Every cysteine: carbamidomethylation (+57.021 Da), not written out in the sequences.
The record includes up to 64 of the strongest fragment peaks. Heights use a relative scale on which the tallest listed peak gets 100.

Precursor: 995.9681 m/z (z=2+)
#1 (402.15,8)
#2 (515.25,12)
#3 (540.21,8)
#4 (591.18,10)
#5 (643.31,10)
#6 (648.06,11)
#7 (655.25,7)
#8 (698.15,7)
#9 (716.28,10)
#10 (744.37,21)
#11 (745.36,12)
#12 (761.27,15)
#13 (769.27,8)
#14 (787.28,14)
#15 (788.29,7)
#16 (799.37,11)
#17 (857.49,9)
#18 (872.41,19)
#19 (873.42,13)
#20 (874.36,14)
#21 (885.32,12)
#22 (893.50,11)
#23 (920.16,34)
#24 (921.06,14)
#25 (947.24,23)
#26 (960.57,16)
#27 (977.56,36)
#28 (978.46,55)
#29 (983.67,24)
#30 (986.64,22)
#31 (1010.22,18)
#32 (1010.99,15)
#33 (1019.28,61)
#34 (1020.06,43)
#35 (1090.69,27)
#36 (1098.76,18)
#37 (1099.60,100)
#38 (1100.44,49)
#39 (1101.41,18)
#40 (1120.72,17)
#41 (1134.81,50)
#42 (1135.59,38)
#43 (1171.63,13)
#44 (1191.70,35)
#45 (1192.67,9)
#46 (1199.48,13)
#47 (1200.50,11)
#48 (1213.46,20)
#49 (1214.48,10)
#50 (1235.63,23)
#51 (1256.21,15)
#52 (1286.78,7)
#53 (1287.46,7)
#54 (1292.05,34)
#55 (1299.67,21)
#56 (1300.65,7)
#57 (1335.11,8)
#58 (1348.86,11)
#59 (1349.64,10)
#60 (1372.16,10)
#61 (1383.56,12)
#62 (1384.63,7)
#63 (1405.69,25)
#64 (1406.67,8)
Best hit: QFSNMGLLSQTEDNPSSK[Label:13C(6)15N(2)] [90%]
Modifications: a heavy SILAC label on K18; Formula: C76[13C]6H131N21[15N]2O32S; Theoretical neutral mass: 1989.9193 Da; Intensity explained: 20%; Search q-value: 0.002; Stretches of unproven order: Q1-M5, G6-L7, T11-E12, N14-K18
Interpreted peaks: 540.21 = y(5), 591.18 = b(5)-NH3, 648.06 = b(6)-NH3, 655.25 = y(6), 761.27 = b(7)-NH3, 874.36 = b(8)-NH3, 885.32 = y(8), 978.46 = b(9), 1100.44 = y(10), 1101.41 = y(10) 13C, 1213.46 = y(11), 1214.48 = y(11) 13C, 1383.56 = y(13), 1384.63 = y(13) 13C

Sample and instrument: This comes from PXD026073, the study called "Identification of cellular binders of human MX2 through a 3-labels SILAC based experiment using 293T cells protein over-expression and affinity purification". The sample comes from Homo sapiens. The sample: strain: 293T; material: cell lysate; extract: streptavidin affinity purification. Digestion was done with trypsin. For these measurements the instrument was LTQ Orbitrap Velos. Fragments were measured at unit resolution, so match them within 0.5 m/z.